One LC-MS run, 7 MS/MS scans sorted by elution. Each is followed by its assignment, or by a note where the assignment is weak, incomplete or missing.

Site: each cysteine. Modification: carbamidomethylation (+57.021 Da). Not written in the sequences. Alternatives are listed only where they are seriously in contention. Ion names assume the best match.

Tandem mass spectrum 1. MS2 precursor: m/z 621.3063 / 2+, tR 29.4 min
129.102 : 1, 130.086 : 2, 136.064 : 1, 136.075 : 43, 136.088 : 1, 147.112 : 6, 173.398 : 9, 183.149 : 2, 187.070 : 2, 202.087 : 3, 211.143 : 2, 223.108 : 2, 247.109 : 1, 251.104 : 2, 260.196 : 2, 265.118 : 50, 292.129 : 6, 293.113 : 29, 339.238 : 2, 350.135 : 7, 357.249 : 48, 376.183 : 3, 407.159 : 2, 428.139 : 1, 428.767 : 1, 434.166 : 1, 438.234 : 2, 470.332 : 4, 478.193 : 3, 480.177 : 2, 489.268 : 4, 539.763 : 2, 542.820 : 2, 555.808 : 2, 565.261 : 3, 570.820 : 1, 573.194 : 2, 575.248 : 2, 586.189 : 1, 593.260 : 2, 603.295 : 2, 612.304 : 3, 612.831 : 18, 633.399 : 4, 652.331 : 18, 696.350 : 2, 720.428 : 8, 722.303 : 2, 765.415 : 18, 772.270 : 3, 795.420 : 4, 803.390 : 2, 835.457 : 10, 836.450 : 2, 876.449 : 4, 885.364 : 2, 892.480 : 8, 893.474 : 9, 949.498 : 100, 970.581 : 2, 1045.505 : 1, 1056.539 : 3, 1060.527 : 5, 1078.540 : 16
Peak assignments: -
Best match: not identified

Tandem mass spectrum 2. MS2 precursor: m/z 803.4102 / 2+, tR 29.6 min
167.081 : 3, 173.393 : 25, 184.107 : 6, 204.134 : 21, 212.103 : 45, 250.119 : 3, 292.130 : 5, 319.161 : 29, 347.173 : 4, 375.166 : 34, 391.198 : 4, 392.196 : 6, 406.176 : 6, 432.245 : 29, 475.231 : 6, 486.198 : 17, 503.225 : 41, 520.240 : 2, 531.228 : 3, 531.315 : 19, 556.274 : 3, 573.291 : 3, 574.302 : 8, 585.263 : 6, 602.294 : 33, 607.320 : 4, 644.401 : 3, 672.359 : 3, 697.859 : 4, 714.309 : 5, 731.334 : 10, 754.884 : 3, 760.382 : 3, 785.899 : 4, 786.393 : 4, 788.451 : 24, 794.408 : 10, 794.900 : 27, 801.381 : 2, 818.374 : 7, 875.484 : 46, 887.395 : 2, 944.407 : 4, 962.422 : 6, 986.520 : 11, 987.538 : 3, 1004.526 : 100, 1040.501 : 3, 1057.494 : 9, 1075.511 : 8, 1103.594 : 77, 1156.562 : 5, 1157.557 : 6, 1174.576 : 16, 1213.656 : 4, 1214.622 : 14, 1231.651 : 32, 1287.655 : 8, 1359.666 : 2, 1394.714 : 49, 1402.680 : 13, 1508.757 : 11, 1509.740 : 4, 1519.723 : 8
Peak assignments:
y10	1004.526
y11	1103.594
y13	1394.714
y9	875.484
b2	212.103
b4	503.225
b3	375.166
b5	602.294
y12	1231.651
y3	319.161
y4	432.245
precursor-NH3++	794.900
y8	788.451
y2	204.134
y5	531.315
b4-NH3	486.198
b11	1174.576
y12-NH3	1214.622
b13	1402.680
y14	1508.757
y10-H2O	986.520
b6	731.334
precursor-H2O++	794.408
b10-H2O	1057.494
a5	574.302
b10	1075.511
b12	1287.655
b7	818.374
b5-NH3	585.263
b9	962.422
a4	475.231
b11-NH3	1157.557
a2	184.107
internal YQ	292.130
b11-H2O	1156.562
b6-NH3	714.309
y13++	697.859
internal YQV	391.198
y12-H2O++	607.320
b9-H2O	944.407
a3	347.173
y6	644.401
y14++	754.884
internal YQVE	520.240
Best match: PNYQVESGSIVIDGK
P(correct): 0.99
Modifications: none
Molecular formula: C70H112N18O25
Matched intensity: 90%
Bonds covered: 12 of 14
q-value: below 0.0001
Order taken from the database: G8-S9, G14-K15

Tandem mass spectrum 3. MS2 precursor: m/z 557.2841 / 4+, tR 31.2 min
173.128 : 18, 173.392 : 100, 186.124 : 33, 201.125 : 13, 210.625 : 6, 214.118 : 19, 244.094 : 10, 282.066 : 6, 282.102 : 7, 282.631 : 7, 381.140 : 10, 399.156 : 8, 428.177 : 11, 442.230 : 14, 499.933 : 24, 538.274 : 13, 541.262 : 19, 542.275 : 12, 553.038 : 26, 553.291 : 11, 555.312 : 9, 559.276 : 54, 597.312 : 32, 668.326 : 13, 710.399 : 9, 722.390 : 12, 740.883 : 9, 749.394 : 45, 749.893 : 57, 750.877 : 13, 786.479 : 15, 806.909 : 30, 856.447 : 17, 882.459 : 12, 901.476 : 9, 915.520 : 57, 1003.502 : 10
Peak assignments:
y12++ iso1	749.893
y12++	749.394
y5	597.312
y13++	806.909
y12+++	499.933
y14++	856.447
b12-H2O++	668.326
y13+++	538.274
b2	244.094
y12-NH3++	740.883
y6	710.399
b4-NH3	399.156
Best match: QDATVVDPERIEYLN[Deamidated]GHIR
P(correct): 0.85
Modifications: deamidation on N15
Molecular formula: C96H152N28O33
Matched intensity: 35%
Bonds covered: 6 of 18
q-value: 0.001
Order taken from the database: Q1-D2, A3-V5, P8-Y13, N15-R19

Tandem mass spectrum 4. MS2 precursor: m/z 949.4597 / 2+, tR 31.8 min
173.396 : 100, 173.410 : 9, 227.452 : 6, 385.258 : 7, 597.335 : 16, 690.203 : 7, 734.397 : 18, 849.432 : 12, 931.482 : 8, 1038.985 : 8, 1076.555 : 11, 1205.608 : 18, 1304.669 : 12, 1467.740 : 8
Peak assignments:
y6	734.397
y10	1205.608
y5	597.335
y11	1304.669
y7	849.432
y9	1076.555
y8-NH3	931.482
y12	1467.740
y3	385.258
Best match: AMVEYVQ[Deamidated]QVDHPDLPR
P(correct): 0.95
Modifications: deamidation on Q7
Molecular formula: C83H128N22O27S
Matched intensity: 46%
Bonds covered: 8 of 15
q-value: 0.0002
Order taken from the database: A1-E4, Q8-V9, P12-D13, L14-R16

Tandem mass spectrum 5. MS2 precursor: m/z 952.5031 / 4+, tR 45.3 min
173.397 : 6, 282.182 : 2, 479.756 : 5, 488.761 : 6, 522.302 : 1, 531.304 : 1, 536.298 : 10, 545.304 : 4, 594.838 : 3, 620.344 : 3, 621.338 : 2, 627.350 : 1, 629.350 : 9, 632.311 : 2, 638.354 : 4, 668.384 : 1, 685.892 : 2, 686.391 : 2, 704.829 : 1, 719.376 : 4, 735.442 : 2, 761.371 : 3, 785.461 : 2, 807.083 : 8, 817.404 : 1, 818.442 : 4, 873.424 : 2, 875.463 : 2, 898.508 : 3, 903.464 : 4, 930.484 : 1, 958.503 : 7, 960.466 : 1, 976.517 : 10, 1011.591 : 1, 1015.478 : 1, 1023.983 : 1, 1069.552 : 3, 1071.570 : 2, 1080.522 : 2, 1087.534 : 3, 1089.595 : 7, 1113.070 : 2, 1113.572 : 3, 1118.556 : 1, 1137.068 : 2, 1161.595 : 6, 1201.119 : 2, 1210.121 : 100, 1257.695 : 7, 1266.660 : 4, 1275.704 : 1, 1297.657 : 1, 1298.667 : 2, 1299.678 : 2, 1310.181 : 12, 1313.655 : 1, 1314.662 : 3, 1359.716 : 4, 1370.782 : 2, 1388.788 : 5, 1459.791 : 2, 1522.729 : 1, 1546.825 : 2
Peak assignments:
y21++	1210.121
y23++	1310.181
b11-H2O++	536.298
b10	976.517
b13-H2O++	629.350
y21+++	807.083
b11	1089.595
b13-H2O	1257.695
b10-H2O	958.503
b10++	488.761
y20++	1161.595
b14	1388.788
b10-H2O++	479.756
y24++	1359.716
b11++	545.304
b8	818.442
y22++	1266.660
b13++	638.354
b7	719.376
y7	898.508
b12++	594.838
y18++	1069.552
y19++ iso1	1113.572
b9	875.463
y21-H2O++	1201.119
b14-NH3++	686.391
y13	1546.825
b14-H2O	1370.782
y6	735.442
b14-H2O++	685.892
y19++	1113.070
y12	1459.791
y8	1011.591
b13	1275.704
Best match: SSTKPAFVGTLVSLPPSPLQ[Deamidated]HDSPTSYLYFTNLLK
P(correct): 0.80

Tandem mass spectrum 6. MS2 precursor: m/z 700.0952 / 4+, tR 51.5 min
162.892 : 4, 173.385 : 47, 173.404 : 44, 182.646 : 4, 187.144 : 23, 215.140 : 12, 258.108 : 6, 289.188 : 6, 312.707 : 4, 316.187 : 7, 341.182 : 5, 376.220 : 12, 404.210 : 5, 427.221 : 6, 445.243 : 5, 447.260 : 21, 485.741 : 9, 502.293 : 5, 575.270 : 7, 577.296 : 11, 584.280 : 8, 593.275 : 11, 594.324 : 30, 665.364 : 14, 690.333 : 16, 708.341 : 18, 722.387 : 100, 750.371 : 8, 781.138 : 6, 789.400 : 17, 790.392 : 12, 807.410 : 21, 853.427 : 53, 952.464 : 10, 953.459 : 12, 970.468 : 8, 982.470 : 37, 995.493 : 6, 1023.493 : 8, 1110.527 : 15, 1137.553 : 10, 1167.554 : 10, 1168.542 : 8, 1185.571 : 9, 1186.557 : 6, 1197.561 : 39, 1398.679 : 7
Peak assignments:
y8	722.387
y9	853.427
y12	1197.561
y10	982.470
y6	594.324
a2	187.144
b7	807.410
y5	447.260
b6	708.341
b7-H2O	789.400
b6-H2O	690.333
y11	1110.527
y7	665.364
b2	215.140
b7-NH3	790.392
b8-NH3	953.459
y4	376.220
b5	577.296
b8-H2O	952.464
y23++	1167.554
b11	1185.571
b11-NH3	1168.542
b9-H2O	1023.493
b8	970.468
precursor++	1398.679
b3	316.187
y20++	995.493
internal QE	258.108
y3	289.188
y9++	427.221
b4-H2O	445.243
Best match: TLTFNMVYASGLTSLSQEMGAFASAAK with an M+1 precursor
P(correct): 0.99
Modifications: none
Molecular formula: C123H194N30O40S2
Matched intensity: 75%
Bonds covered: 18 of 26
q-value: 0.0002
Order taken from the database: T1-L2, A9-G11, L12-L15, A25-K27

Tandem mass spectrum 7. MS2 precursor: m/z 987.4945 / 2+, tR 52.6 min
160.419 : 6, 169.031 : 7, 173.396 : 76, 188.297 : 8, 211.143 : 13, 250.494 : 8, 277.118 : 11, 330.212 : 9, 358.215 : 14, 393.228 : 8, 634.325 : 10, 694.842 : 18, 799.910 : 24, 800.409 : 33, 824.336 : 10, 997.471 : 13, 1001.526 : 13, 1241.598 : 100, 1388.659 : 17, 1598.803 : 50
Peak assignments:
y11	1241.598
y14	1598.803
y14++ iso1	800.409
y14++	799.910
y12++	694.842
y12	1388.659
internal PLF	358.215
internal PL	211.143
y9	997.471
b2	277.118
y3	393.228
Best match: EFVPLFPFFSGTPN[Deamidated]AFR
P(correct): 0.85
Modifications: deamidation on N14
Molecular formula: C98H132N20O24
Matched intensity: 67%
Bonds covered: 6 of 16
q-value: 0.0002
Order taken from the database: E1-F2, P4-L5, P7-F8, F9-N14, A15-R17

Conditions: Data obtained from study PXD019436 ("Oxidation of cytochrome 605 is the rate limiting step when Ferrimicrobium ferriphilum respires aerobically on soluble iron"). The sample comes from Ferrimicrobium acidiphilum DSM 19497. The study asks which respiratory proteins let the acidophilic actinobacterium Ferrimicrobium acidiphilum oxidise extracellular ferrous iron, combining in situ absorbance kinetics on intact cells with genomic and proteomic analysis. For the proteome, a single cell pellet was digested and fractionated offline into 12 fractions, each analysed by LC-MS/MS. Sample conditions: run type: fraction series; strain: DSM 19497; material: cells; fraction: basic reverse phase fraction 06. Digestion protease: trypsin. The measurements used Orbitrap Fusion as the mass spectrometer and HCD for fragmentation.